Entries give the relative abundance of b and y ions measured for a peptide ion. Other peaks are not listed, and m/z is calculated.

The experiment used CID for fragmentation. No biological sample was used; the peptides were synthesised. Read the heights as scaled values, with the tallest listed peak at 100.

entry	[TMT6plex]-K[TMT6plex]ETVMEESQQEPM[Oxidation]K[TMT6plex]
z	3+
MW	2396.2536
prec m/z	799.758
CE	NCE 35
peak 310.686 8 = y3²⁺
peak 358.739 2 = b2²⁺
peak 376.276 9 = y1
peak 409.263 2 = b3²⁺
peak 458.797 4 = b4²⁺
peak 523.311 2 = y2
peak 620.364 64 = y3
peak 653.360 28 = b7²⁺
peak 696.876 9 = b8²⁺
peak 749.406 17 = y4
peak 790.879 2 = y11²⁺
peak 824.934 34 = b10²⁺
peak 877.465 11 = y5
peak 889.456 100 = b11²⁺
peak 916.587 4 = b4
peak 937.982 4 = b12²⁺
peak 1005.524 2 = y6
peak 1011.500 4 = b13²⁺
peak 1047.627 2 = b5
peak 1092.556 4 = y7
peak 1176.670 4 = b6
peak 1305.712 4 = b7
peak 1392.745 2 = b8
peak 1520.803 4 = b9
peak 1777.904 4 = b11

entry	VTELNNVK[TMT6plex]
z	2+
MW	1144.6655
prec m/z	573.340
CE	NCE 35
peak 201.123 2 = b2
peak 330.166 6 = b3
peak 376.276 100 = y1
peak 408.761 4 = y5²⁺
peak 443.250 10 = b4
peak 473.282 16 = y6²⁺
peak 475.344 24 = y2
peak 523.806 5 = y7²⁺
peak 557.293 15 = b5
peak 589.387 21 = y3
peak 671.336 8 = b6
peak 703.430 32 = y4
peak 770.404 22 = b7
peak 816.514 10 = y5
peak 945.557 4 = y6

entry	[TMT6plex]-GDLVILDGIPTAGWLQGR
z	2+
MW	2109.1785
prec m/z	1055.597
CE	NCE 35
peak 402.219 26 = b2
peak 473.283 11 = y4
peak 515.303 19 = b3
peak 614.371 30 = b4
peak 716.384 11 = y6
peak 727.455 30 = b5
peak 787.421 7 = y7
peak 798.449 4 = y15²⁺
peak 840.539 22 = b6
peak 854.991 7 = y16²⁺
peak 888.469 7 = y8
peak 955.566 89 = b7
peak 985.521 81 = y9
peak 1012.588 41 = b8
peak 1098.605 7 = y10
peak 1125.672 41 = b9
peak 1155.627 100 = y11
peak 1270.654 22 = y12
peak 1323.772 4 = b11
peak 1383.738 22 = y13
peak 1394.809 7 = b12
peak 1496.822 19 = y14
peak 1595.890 11 = y15
peak 1637.910 4 = b14
peak 1708.974 11 = y16

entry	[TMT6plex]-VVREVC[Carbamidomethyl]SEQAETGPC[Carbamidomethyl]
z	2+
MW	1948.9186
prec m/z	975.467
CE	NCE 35
peak 329.239 15 = b1
peak 594.816 2 = b8²⁺
peak 658.845 4 = b9²⁺
peak 694.364 4 = b10²⁺
peak 713.451 2 = b4
peak 758.885 100 = b11²⁺
peak 809.409 6 = b12²⁺
peak 811.351 4 = y14²⁺
peak 812.519 4 = b5
peak 837.920 8 = b13²⁺
peak 886.446 6 = b14²⁺
peak 1188.624 4 = b8
peak 1316.683 4 = b9
peak 1387.720 4 = b10
peak 1516.763 6 = b11
peak 1617.810 2 = b12
peak 1674.832 4 = b13

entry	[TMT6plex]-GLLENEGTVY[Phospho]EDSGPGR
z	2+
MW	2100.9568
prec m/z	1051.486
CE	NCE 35
peak 329.193 3 = y3
peak 386.215 6 = y4
peak 400.276 18 = b2
peak 473.247 100 = y5
peak 513.360 21 = b3
peak 588.274 15 = y6
peak 642.402 35 = b4
peak 673.767 1 = y12²⁺
peak 717.316 8 = y7
peak 730.788 1 = y13²⁺
peak 756.445 23 = b5
peak 885.488 56 = b6
peak 908.393 1 = y16²⁺
peak 942.509 12 = b7
peak 960.346 23 = y8
peak 1043.557 12 = b8
peak 1059.414 5 = y9
peak 1142.625 22 = b9
peak 1160.462 9 = y10
peak 1217.483 36 = y11
peak 1346.526 5 = y12
peak 1385.655 5 = b10
peak 1460.569 16 = y13
peak 1514.698 12 = b11
peak 1589.612 3 = y14
peak 1629.725 66 = b12
peak 1702.696 9 = y15
peak 1716.757 2 = b13
peak 1773.778 4 = b14
peak 1815.780 3 = y16
peak 1927.852 6 = b16

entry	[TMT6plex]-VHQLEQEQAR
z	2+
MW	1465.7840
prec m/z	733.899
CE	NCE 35
peak 246.156 3 = y2
peak 329.239 42 = b1
peak 374.215 16 = y3
peak 380.683 1 = y6²⁺
peak 418.745 3 = b5²⁺
peak 437.225 1 = y7²⁺
peak 466.298 25 = b2
peak 482.774 11 = b6²⁺
peak 501.254 1 = y8²⁺
peak 503.257 7 = y4
peak 547.296 15 = b7²⁺
peak 569.784 33 = y9²⁺
peak 594.356 27 = b3
peak 611.325 25 = b8²⁺
peak 631.316 41 = y5
peak 646.843 21 = b9²⁺
peak 707.440 29 = b4
peak 760.358 21 = y6
peak 836.483 38 = b5
peak 873.442 31 = y7
peak 964.541 14 = b6
peak 1001.501 31 = y8
peak 1093.584 27 = b7
peak 1138.560 100 = y9
peak 1221.642 6 = b8
peak 1292.680 15 = b9

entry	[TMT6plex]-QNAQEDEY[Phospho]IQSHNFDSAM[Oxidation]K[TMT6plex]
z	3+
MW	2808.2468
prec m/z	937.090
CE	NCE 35
peak 358.229 3 = b1
peak 376.276 16 = y1
peak 472.272 11 = b2
peak 523.311 8 = y2
peak 529.263 2 = y7²⁺
peak 543.309 8 = b3
peak 594.348 5 = y3
peak 597.792 14 = y8²⁺
peak 641.308 12 = y9²⁺
peak 671.367 11 = b4
peak 681.380 54 = y4
peak 705.338 5 = y10²⁺
peak 761.880 11 = y11²⁺
peak 796.407 28 = y5
peak 800.410 20 = b5
peak 876.875 32 = b12²⁺
peak 883.395 100 = y12²⁺
peak 943.476 8 = y6
peak 947.916 6 = y13²⁺
peak 1005.429 10 = y14²⁺
peak 1007.431 29 = b14²⁺
peak 1044.479 26 = b7
peak 1057.519 65 = y7
peak 1064.944 95 = b15²⁺
peak 1069.951 3 = y15²⁺
peak 1108.460 6 = b16²⁺
peak 1143.979 4 = b17²⁺
peak 1169.498 4 = y17²⁺
peak 1194.578 17 = y8
peak 1217.496 11 = b18²⁺
peak 1226.520 6 = y18²⁺
peak 1281.609 14 = y9
peak 1287.509 22 = b8
peak 1400.593 22 = b9
peak 1409.668 4 = y10
peak 1522.752 2 = y11
peak 1528.652 16 = b10
peak 1615.684 4 = b11

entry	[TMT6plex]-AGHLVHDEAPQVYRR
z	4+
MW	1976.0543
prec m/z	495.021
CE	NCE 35
peak 175.119 2 = y1
peak 248.147 11 = b3²⁺
peak 273.493 1 = y6³⁺
peak 301.207 2 = b1
peak 304.690 22 = b4²⁺
peak 340.186 8 = y8³⁺
peak 354.224 6 = b5²⁺
peak 358.229 7 = b2
peak 363.528 2 = b8³⁺
peak 387.207 1 = b9³⁺
peak 409.735 5 = y6²⁺
peak 422.753 5 = b6²⁺
peak 424.214 100 = y10³⁺
peak 445.254 9 = y7²⁺
peak 457.237 7 = y11³⁺
peak 462.244 2 = b11³⁺
peak 480.267 8 = b7²⁺
peak 509.775 19 = y8²⁺
peak 540.618 1 = y13³⁺
peak 544.788 7 = b8²⁺
peak 549.621 1 = b13³⁺
peak 559.625 1 = y14³⁺
peak 567.289 48 = y9²⁺
peak 580.307 11 = b9²⁺
peak 593.352 2 = y4
peak 601.655 10 = b14³⁺
peak 608.372 21 = b4
peak 628.833 1 = b10²⁺
peak 635.818 92 = y10²⁺
peak 685.352 26 = y11²⁺
peak 692.862 4 = b11²⁺
peak 707.440 23 = b5
peak 742.396 4 = b12²⁺